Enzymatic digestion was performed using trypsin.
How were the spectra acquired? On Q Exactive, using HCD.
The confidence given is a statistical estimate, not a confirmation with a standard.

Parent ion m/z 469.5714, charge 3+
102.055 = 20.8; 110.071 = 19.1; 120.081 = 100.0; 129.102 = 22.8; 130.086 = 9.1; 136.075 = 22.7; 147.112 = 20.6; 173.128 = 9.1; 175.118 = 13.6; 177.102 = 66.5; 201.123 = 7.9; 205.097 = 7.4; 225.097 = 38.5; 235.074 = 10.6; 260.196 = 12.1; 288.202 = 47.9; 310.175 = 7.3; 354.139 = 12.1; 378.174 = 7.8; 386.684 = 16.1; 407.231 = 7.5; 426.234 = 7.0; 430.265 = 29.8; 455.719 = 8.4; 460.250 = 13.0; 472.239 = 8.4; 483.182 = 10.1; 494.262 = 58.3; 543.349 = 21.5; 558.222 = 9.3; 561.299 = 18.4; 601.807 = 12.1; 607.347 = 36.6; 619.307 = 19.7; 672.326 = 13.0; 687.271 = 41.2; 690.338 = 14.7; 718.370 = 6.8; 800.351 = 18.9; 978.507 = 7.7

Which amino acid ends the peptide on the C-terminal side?
Lysine, symbol K.

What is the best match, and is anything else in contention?
- GFSHEEILSM[Oxidation]LK (99%)

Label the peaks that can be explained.
102.055 is E immonium; 110.071 is H immonium; 120.081 is F immonium; 129.102 is y1-H2O; 130.086 is y1-NH3; 147.112 is y1; 173.128 is internal LS-CO; 177.102 is a2; 201.123 is internal LS; 205.097 is b2; 225.097 is internal SH; 235.074 is internal SM[Oxidation]; 260.196 is y2; 354.139 is internal SHE; 407.231 is y3; 430.265 is y4-CH4SO; 483.182 is internal SHEE; 494.262 is y4; 543.349 is y5-CH4SO; 601.807 is y10(2+); 607.347 is y5; 687.271 is b6; 800.351 is b7; 978.507 is y8

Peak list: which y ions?
y1, y2, y3, y4, y5, y8 and y10.